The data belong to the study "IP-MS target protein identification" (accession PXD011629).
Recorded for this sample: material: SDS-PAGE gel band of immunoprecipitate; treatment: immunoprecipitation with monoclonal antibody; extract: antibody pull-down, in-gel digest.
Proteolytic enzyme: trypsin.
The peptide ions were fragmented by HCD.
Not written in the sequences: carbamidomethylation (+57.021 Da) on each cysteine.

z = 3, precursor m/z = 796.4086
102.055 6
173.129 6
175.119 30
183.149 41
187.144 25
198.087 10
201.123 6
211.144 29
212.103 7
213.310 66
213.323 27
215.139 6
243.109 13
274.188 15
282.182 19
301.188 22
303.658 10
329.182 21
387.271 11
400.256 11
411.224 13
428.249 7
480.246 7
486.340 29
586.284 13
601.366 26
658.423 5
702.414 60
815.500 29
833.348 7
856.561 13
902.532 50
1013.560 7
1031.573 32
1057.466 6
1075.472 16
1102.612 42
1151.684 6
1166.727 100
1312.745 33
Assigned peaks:
y1 +R	175.119
y2 +V	274.188
y3 +L	387.271
y4 +V	486.340
y5 +D	601.366
y5++	301.188
y6 +T	702.414
y7 +I	815.500
y8 +S	902.532
y9 +E	1031.573
y10 +A	1102.612
y12 +PL	1312.745
b2 +TI	215.139
b3 +N	329.182
b5 +QE	586.284
b7 +SC	833.348
b9 +IE	1075.472
y9-H2O	1013.560
b9-H2O	1057.466
a2	187.144
internal SI-CO	173.129
internal PL-CO	183.149
internal SI	201.123
internal PL	211.144
internal NQ	243.109
internal PLA	282.182
internal EPLA	411.224
imm. E	102.055
Call: TINQESCIEPLAESITDVLVR
Confidence: 99%
Other contenders: none
Mods: only the fixed ones | Monoisotopic mass: 2386.2050 Da | Bond coverage: 15 of 20 | Species: Homo sapiens | Observed mass: 2386.204 Da